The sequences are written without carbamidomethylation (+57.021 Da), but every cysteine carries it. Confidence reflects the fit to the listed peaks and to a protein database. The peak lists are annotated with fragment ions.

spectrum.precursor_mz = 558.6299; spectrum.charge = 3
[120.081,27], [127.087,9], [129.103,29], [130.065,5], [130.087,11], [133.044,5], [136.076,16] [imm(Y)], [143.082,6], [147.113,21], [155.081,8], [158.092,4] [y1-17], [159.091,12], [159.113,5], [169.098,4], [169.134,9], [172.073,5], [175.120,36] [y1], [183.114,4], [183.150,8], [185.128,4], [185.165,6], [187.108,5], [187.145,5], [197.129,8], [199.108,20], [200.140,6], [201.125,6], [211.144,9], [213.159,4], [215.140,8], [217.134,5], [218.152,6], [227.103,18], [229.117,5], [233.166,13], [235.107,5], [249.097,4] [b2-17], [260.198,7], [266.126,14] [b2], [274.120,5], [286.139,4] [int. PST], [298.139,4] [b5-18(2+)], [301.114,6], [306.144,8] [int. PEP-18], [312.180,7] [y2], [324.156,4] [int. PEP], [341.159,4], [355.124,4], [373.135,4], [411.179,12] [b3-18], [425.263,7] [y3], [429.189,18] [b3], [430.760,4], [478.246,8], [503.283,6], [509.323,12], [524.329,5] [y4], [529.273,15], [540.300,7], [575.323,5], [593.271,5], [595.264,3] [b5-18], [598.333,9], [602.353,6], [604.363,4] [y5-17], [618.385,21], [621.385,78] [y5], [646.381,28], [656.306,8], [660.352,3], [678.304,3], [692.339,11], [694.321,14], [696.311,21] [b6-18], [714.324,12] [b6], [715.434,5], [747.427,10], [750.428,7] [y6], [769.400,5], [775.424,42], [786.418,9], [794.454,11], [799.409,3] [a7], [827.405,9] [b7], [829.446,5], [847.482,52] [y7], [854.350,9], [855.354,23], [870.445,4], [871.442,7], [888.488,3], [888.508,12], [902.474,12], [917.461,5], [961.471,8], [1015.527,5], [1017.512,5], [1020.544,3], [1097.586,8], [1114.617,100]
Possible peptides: {"HQYPSTLPEPVLHR": 0.99}
Elemental formula: C76H116N22O21 | Theoretical neutral mass: 1672.8685 Da | Precursor error: -0.4 ppm | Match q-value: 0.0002 | From protein: Carbamoyl-phosphate synthase L chain, ATP binding domain (SRIMR7_08375, A0ABY3YXX5) | Position in protein: 242-255 | Species: Streptomyces rimosus | Observed mass: 1672.868 Da

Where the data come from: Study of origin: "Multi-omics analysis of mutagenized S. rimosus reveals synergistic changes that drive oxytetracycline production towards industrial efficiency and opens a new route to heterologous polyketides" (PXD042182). Organism of origin: Streptomyces rimosus subsp. rimosus. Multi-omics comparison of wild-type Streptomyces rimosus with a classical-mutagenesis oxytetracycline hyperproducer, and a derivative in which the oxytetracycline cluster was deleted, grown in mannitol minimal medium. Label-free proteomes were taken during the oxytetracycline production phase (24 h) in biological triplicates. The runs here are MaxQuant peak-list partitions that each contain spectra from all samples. The proteins were cleaved with trypsin. Acquired on Q Exactive HF. These are deconvoluted peaks, so an ion of higher charge, the precursor included, can appear at its 1+ m/z.